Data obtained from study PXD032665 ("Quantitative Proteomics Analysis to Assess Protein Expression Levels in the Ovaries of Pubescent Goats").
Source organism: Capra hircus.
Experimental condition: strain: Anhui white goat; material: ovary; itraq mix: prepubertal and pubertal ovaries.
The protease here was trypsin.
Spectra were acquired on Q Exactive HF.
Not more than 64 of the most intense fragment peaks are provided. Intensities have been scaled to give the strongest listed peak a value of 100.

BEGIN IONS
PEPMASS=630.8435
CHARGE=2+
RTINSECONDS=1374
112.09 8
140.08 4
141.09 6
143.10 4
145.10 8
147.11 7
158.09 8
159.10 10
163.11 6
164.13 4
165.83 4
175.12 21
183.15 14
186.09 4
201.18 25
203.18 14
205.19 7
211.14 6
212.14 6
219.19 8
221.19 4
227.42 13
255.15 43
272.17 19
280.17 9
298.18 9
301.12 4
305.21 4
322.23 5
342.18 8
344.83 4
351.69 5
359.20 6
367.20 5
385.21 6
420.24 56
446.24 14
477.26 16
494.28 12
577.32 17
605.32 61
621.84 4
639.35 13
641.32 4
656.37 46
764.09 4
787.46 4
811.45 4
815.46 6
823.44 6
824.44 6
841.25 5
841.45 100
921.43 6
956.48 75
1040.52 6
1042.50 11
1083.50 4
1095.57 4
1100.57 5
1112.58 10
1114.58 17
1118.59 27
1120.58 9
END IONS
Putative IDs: {"(+304.21)-DGQPLSSPR": "99%"}
Formula: C46[13C]7H89N16[15N]O18
Theoretical neutral mass: 1259.6777 Da
Precursor error: -4.1 ppm
Bond coverage: 8 of 8
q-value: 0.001
Order taken from the database: none
Annotation: imm R-NH3 112.09; y(1)-NH3 158.09; y(1) 175.12; internal PL-CO 183.15; internal GQ 186.09; internal PL 211.14; y(2)-NH3 255.15; y(2) 272.17; y(5)(2+) 280.17; internal PLS 298.18; y(3)-NH3 342.18; y(3) 359.20; internal PLSS 385.21; b(1) 420.24; y(4) 446.24; b(2) 477.26; a(3) 577.32; b(3) 605.32; prec-H2O(2+) 621.84; y(6)-NH3 639.35; y(6) 656.37; a(5) 787.46; b(5) 815.46; y(8)-H2O 823.44; y(8)-NH3 824.44; y(8) 841.45